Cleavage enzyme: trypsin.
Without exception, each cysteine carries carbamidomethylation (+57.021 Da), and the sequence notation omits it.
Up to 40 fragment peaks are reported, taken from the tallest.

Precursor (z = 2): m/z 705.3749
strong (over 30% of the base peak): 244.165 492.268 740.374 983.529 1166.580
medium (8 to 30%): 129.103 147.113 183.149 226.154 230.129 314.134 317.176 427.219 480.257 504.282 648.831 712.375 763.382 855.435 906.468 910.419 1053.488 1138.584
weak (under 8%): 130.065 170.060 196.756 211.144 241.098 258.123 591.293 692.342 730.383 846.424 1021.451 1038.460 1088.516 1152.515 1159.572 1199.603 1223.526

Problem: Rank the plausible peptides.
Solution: LPTDPRPEPYPK - confident

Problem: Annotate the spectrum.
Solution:
ion	m/z
y1-H2O	129.103
y1	147.113
a2	183.149
b2	211.144
y2-H2O	226.154
y2	244.165
int PTD	314.134
b4	427.219
int PRPE	480.257
y8^2	492.268
y4	504.282
y11^2	648.831
y6	730.383
int PRPEPY	740.374
b8	906.468
y8	983.529
a10	1138.584
b10	1166.580
y10	1199.603
Probable co-eluting peptide: WANQM(+15.99)ATDETVK (2+, m/z 705.32): b2 258.123, y5 591.293, y6 692.342, y7 763.382, y8 910.419, y10 1152.515